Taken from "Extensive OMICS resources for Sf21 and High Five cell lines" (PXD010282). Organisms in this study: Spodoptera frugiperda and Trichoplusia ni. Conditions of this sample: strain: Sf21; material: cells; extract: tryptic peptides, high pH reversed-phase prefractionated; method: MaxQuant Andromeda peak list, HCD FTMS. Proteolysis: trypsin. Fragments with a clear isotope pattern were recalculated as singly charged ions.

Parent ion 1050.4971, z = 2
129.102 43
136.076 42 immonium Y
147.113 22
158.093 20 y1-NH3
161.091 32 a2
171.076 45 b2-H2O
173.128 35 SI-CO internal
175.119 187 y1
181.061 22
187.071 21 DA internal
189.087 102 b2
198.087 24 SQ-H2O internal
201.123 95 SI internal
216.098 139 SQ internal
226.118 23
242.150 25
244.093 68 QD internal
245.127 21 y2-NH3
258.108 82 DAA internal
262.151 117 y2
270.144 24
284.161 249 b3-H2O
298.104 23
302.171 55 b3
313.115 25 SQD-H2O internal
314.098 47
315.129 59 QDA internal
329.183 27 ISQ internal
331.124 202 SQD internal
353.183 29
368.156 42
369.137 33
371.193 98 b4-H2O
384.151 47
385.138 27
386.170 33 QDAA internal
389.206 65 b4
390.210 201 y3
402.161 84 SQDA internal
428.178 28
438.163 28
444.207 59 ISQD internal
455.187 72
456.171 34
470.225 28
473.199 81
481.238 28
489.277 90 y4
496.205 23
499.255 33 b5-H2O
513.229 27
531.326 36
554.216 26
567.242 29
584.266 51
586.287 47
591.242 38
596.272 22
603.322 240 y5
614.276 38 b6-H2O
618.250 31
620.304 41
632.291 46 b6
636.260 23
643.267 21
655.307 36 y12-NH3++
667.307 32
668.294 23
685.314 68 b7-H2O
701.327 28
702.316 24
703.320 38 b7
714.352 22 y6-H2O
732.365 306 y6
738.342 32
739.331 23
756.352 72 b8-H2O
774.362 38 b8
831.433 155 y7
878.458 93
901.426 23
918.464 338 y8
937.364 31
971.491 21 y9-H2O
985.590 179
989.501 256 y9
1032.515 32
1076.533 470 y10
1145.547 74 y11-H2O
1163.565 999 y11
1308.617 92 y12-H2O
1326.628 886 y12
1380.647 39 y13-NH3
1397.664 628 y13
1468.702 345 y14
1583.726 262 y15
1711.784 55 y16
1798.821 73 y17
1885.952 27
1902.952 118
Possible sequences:
  TSISQDAAYSSASVENVQSR, 99%
Modifications: none; Theoretical neutral mass: 2098.9767 Da; Precursor error: +1.4 ppm; Share of listed intensity explained: 82%; Bond coverage: 18 of 19; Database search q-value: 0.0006; Protein's organism: Spodoptera frugiperda; Residues whose order the peaks leave open: T1-S2